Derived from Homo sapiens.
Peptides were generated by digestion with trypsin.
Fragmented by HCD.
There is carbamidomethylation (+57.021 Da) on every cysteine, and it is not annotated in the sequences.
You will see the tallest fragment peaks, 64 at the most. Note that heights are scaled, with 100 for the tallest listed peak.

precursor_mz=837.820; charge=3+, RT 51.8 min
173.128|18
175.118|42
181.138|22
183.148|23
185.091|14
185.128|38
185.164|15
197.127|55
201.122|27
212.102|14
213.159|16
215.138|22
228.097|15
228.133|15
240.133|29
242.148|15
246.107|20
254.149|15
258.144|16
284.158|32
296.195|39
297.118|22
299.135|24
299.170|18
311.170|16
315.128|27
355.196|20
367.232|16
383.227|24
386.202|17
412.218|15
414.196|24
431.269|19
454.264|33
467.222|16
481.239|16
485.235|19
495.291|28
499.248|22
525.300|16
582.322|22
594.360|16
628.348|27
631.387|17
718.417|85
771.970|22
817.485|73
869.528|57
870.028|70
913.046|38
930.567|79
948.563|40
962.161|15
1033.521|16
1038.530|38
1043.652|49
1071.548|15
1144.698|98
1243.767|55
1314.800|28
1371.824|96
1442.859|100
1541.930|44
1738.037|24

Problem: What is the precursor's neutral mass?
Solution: First m/z − 1.00728, then × 3: 2510.438 Da.

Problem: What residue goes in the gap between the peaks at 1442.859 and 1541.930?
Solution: The peaks are 99.071 apart, matching valine (V) with residue mass 99.068.

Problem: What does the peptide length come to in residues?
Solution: 26 residues in total.

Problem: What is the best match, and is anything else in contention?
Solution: ALSGTSVASPVVAGAVTLLVSTVQKR (99%)

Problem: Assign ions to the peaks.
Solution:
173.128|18 [internal LS-CO]
175.118|42 [y1]
181.138|22 [?]
183.148|23 [?]
185.091|14 [internal SP]
185.128|38 [b2]
185.164|15 [internal LV-CO]
197.127|55 [internal PV]
201.122|27 [internal LS]
212.102|14 [?]
213.159|16 [internal LV]
215.138|22 [internal TL]
228.097|15 [internal SGT-H2O]
228.133|15 [internal VQ]
240.133|29 [internal LSG-H2O]
242.148|15 [?]
246.107|20 [internal SGT]
254.149|15 [b3-H2O]
258.144|16 [internal LSG]
284.158|32 [internal SPV]
296.195|39 [internal PVV]
297.118|22 [?]
299.135|24 [?]
299.170|18 [internal VAGA]
311.170|16 [b4-H2O]
315.128|27 [?]
355.196|20 [internal VASP]
367.232|16 [internal PVVA]
383.227|24 [internal SPVV]
386.202|17 [?]
412.218|15 [b5-H2O]
414.196|24 [?]
431.269|19 [y3]
454.264|33 [?]
467.222|16 [?]
481.239|16 [?]
485.235|19 [?]
495.291|28 [internal PVVAGA]
499.248|22 [b6-H2O]
525.300|16 [?]
582.322|22 [?]
594.360|16 [?]
628.348|27 [?]
631.387|17 [y5]
718.417|85 [y6]
771.970|22 [?]
817.485|73 [y7]
869.528|57 [y17++]
870.028|70 [y17++ 13C]
913.046|38 [y18++]
930.567|79 [y8]
948.563|40 [y19++]
962.161|15 [?]
1033.521|16 [?]
1038.530|38 [?]
1043.652|49 [y9]
1071.548|15 [?]
1144.698|98 [y10]
1243.767|55 [y11]
1314.800|28 [y12]
1371.824|96 [y13]
1442.859|100 [y14]
1541.930|44 [y15]
1738.037|24 [y17]

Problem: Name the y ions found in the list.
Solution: y1, y3, y5, y6, y7, y8, y9, y10, y11, y12, y13, y14, y15, y17, y18 and y19.

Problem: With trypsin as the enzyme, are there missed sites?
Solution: 1, on the C-terminal side of K25.

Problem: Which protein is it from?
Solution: Membrane-bound transcription factor site-1 protease (MBTPS1, Q14703), residues 409 to 434.

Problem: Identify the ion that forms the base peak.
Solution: You are looking at y14 at m/z 1442.859, which corresponds to the last 14 residues (AGAVTLLVSTVQKR), charge 1+.